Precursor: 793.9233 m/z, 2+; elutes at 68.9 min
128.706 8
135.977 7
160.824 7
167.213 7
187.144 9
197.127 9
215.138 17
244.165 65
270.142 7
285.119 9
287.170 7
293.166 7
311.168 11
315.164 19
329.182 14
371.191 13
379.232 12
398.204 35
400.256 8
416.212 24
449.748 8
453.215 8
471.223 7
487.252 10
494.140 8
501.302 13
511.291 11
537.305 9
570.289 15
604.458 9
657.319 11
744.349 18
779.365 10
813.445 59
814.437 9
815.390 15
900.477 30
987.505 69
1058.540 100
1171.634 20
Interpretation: GITGSIPSNLQSTSPK - 90%
Mods: none
Share of listed intensity explained: 41%
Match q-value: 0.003
Stretches of unproven order: G1-G4, P7-S14, P15-K16
Interpreted peaks:
128.706 8 n/a
135.977 7 n/a
160.824 7 n/a
167.213 7 n/a
187.144 9 n/a
197.127 9 n/a
215.138 17 n/a
244.165 65 y2
270.142 7 n/a
285.119 9 n/a
287.170 7 n/a
293.166 7 n/a
311.168 11 b4-H2O
315.164 19 int. SNL
329.182 14 b4
371.191 13 n/a
379.232 12 n/a
398.204 35 b5-H2O
400.256 8 n/a
416.212 24 b5
449.748 8 n/a
453.215 8 n/a
471.223 7 n/a
487.252 10 n/a
494.140 8 n/a
501.302 13 n/a
511.291 11 b6-H2O
537.305 9 n/a
570.289 15 n/a
604.458 9 n/a
657.319 11 n/a
744.349 18 n/a
779.365 10 n/a
813.445 59 n/a
814.437 9 n/a
815.390 15 n/a
900.477 30 n/a
987.505 69 n/a
1058.540 100 y10
1171.634 20 y11

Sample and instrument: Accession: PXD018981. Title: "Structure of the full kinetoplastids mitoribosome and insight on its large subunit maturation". Species listed for the study: Leishmania tarentolae and Trypanosoma cruzi cruzi. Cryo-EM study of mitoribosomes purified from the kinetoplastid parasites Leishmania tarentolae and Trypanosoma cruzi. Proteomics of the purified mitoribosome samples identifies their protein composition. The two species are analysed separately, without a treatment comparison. The protein sample was treated with trypsin for digestion. Acquisition was done on Q Exactive.